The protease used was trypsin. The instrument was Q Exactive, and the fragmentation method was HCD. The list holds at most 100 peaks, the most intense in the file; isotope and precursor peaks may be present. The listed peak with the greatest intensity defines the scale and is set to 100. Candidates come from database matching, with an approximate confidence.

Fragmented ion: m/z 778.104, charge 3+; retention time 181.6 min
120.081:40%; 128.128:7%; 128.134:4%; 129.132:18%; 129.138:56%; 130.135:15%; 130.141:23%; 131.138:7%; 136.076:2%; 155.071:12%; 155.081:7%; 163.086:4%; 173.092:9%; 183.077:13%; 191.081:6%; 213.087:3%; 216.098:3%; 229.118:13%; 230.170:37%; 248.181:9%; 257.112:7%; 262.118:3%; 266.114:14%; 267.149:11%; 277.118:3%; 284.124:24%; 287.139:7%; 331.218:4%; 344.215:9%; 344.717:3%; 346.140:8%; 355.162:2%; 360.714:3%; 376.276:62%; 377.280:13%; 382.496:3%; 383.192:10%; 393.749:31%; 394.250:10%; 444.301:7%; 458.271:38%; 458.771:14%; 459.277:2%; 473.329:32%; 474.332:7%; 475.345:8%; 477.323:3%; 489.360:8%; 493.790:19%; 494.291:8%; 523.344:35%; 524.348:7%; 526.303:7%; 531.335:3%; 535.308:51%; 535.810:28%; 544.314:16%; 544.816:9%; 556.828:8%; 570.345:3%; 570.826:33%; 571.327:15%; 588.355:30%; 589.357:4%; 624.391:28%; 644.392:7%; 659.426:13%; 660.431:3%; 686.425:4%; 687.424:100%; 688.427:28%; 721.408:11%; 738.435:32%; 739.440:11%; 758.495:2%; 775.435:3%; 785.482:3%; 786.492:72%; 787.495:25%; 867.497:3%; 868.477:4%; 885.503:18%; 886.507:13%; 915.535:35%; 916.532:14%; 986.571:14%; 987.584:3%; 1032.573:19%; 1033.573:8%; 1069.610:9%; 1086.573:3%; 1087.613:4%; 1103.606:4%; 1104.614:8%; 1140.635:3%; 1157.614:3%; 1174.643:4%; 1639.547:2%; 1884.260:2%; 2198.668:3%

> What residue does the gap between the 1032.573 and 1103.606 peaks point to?
Spacing 71.033 -> alanine (A), residue mass 71.037.

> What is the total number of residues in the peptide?
The peptide has 18 residues.

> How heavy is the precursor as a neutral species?
(m/z − 1.00728) × 3 = 2331.290 Da.

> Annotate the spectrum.
- F immonium, 120.081
- reporter ion, 128.128
- reporter ion, 128.134
- reporter ion, 129.132
- reporter ion, 129.138
- reporter ion, 130.135
- reporter ion, 130.141
- reporter ion, 131.138
- internal AT-H2O, 155.081
- internal AT, 173.092
- internal NT, 216.098
- internal VE, 229.118
- cleaved tag, 230.170
- internal FN, 262.118
- b1, 331.218
- y4-H2O(2+), 360.714
- y1, 376.276
- y1 M+1, 377.280
- b2, 444.301
- y2, 523.344
- y2 M+1, 524.348
- b3, 531.335
- b4-H2O, 570.345
- b4, 588.355
- b4 M+1, 589.357
- y3, 624.391
- a5, 659.426
- a5 M+1, 660.431
- b5, 687.424
- b5 M+1, 688.427
- y4-NH3, 721.408
- y4, 738.435
- y4 M+1, 739.440
- a6, 758.495
- b6, 786.492
- b6 M+1, 787.495
- y5-H2O, 867.497
- y5-NH3, 868.477
- y5, 885.503
- y5 M+1, 886.507
- b7, 915.535
- b7 M+1, 916.532
- b8, 986.571
- y6, 1032.573
- y6 M+1, 1033.573
- b9-H2O, 1069.610
- y7-NH3, 1086.573
- b9, 1087.613
- y7, 1103.606
- b10-H2O, 1140.635
- y8-NH3, 1157.614
- y8, 1174.643

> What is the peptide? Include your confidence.
- [+229.1629]-TLSGVVEATAAAFFNTFK[+229.1629]: 0.99

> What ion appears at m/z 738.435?
The ion observed at m/z 738.435 is y4. It represents the last 4 residues (NTFK), charge 1+.